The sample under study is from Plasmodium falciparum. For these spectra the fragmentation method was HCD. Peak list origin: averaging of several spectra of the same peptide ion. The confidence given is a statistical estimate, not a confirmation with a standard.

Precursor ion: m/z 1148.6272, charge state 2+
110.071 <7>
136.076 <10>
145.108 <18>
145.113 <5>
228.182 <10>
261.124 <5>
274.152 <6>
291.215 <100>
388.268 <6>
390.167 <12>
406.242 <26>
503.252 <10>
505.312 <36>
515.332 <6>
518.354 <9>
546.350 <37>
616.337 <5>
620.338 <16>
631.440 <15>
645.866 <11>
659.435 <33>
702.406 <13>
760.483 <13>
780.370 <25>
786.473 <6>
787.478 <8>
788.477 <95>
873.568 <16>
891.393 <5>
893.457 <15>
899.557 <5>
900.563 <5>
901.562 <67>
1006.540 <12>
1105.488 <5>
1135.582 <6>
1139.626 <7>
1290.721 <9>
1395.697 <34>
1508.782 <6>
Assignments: 291.215 is y(1), 406.242 is y(2), 505.312 is y(3), 620.338 is y(4), 780.370 is y(5), 893.457 is y(6), 1006.540 is y(7), 1135.582 is y(8), 1395.697 is y(10), 1508.782 is y(11), 274.152 is b(1), 546.350 is b(2), 659.435 is b(3), 788.477 is b(4), 901.562 is b(5), 1290.721 is b(8), 645.866 is b(8)++, 702.406 is b(9)++, 518.354 is a(2), 631.440 is a(3), 760.483 is a(4), 873.568 is a(5), 1139.626 is p-H2O++, 261.124 is internal PY, 390.167 is internal PYE, 503.252 is internal ELPY, 515.332 is internal K(+144.10)LE, 616.337 is internal PYELL, 136.076 is imm Y, 145.108 is cleaved tag
Best candidate: (+144.10)-EK(+144.10)LELPYELLC(+57.02)DVDK(+144.10) [99%]
Formula: C95[13C]9H170N21[15N]3O31S; Backbone bonds with an ion: 13 of 14